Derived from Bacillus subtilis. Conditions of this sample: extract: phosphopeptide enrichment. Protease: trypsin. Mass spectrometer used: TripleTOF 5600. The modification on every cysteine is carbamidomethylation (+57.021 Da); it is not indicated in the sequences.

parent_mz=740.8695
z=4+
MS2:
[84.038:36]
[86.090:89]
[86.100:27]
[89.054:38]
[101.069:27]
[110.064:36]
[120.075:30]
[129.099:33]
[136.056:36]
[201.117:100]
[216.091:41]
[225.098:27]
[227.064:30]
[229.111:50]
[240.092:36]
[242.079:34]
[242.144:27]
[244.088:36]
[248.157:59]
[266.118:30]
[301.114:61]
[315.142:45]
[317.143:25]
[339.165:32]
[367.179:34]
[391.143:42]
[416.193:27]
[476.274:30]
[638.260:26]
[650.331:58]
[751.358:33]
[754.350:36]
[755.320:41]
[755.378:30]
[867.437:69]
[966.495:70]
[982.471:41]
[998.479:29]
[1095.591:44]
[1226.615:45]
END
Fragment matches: y2 at 248.16, y4 at 476.27, y6 at 650.33, b7 at 755.32, b9 at 982.47, Imm-Q at 101.07
Best hit: VESSSHQLNLMNEGLQQVSQTSSDITK
Estimated confidence: 60%
Precursor neutral mass: 2959.449 Da